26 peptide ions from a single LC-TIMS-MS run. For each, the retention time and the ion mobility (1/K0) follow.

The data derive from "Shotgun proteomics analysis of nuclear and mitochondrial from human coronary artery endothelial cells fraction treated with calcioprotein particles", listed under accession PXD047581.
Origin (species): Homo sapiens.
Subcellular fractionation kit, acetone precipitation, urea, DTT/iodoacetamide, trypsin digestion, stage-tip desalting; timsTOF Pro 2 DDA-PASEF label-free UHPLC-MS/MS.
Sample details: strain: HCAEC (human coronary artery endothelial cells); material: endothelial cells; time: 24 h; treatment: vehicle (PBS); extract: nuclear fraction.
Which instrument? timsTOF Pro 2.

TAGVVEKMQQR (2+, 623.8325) RT 9.3 min; 1/K0 = 0.936
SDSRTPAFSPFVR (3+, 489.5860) RT 25.5 min; 1/K0 = 0.734
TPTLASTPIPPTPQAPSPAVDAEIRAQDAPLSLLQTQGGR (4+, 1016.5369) RT 47.2 min; 1/K0 = 1.102
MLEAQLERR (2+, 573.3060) RT 13.0 min; 1/K0 = 0.908
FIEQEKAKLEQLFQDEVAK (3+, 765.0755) RT 40.4 min; 1/K0 = 0.958
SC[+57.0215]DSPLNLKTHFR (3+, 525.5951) RT 18.4 min; 1/K0 = 0.800
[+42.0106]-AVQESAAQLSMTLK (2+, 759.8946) RT 41.2 min; 1/K0 = 1.079
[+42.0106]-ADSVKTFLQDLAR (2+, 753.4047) RT 50.4 min; 1/K0 = 1.035
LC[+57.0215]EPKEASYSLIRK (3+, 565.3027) RT 16.6 min; 1/K0 = 0.884
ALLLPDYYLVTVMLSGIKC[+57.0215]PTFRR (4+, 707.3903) RT 52.9 min; 1/K0 = 0.959
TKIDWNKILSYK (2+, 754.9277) RT 31.5 min; 1/K0 = 1.036
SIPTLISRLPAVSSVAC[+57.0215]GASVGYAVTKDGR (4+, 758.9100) RT 43.9 min; 1/K0 = 1.022
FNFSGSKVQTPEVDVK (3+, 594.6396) RT 26.9 min; 1/K0 = 0.804
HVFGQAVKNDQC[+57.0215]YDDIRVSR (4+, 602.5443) RT 17.8 min; 1/K0 = 0.865
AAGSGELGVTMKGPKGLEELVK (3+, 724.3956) RT 32.2 min; 1/K0 = 0.994
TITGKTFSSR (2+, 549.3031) RT 9.0 min; 1/K0 = 0.917
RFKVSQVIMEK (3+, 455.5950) RT 16.1 min; 1/K0 = 0.817
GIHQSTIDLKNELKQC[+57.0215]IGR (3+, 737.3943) RT 23.6 min; 1/K0 = 0.974
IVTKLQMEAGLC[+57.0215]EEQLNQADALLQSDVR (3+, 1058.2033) RT 44.2 min; 1/K0 = 1.078
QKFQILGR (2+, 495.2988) RT 16.6 min; 1/K0 = 0.857
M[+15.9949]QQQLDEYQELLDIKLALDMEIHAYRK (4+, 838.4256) RT 48.4 min; 1/K0 = 1.037
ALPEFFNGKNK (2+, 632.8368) RT 22.2 min; 1/K0 = 0.978
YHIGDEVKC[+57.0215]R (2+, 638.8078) RT 9.6 min; 1/K0 = 0.941
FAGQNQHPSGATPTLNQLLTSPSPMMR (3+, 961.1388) RT 40.6 min; 1/K0 = 0.995
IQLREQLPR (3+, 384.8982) RT 16.9 min; 1/K0 = 0.735
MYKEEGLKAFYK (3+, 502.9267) RT 17.3 min; 1/K0 = 0.840